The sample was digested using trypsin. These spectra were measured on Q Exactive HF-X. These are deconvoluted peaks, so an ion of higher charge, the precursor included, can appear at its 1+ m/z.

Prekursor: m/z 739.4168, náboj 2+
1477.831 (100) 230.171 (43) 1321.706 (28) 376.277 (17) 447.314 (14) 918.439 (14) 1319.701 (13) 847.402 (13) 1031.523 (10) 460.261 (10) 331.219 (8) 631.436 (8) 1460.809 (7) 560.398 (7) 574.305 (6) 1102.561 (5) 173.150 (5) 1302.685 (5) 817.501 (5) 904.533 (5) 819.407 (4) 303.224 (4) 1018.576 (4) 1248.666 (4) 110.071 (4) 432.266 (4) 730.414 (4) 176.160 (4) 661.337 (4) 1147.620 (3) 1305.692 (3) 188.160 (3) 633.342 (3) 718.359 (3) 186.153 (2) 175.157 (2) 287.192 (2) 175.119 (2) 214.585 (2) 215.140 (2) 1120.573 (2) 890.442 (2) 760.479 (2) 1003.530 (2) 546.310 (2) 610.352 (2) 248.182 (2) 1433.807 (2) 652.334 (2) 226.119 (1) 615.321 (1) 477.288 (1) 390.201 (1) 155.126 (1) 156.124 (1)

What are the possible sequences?
(tmt)-TENSGEALAK(tmt) (99%)

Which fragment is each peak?
cleaved tag 230.171
a1+ 303.224
b1+ 331.219
y1+ 376.277
a2+ 432.266
y2+ 447.314
b2+ 460.261
a3+ 546.310
y3+ 560.398
b3+ 574.305
y4+ 631.436
a4+ 633.342
b4+ 661.337
b5+ 718.359
prec-H2O++ 730.414
y5+ 760.479
y6+ 817.501
a6+ 819.407
b6+ 847.402
a7+ 890.442
y7+ 904.533
b7+ 918.439
a8+ 1003.530
y8+ 1018.576
b8+ 1031.523
b9+ 1102.561
y9+ 1147.620
prec+ 1477.831

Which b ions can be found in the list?
b1, b2, b3, b4, b5, b6, b7, b8 and b9.

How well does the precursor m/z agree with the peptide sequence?
Against the calculated m/z of 739.4168, the error is +0.1 ppm.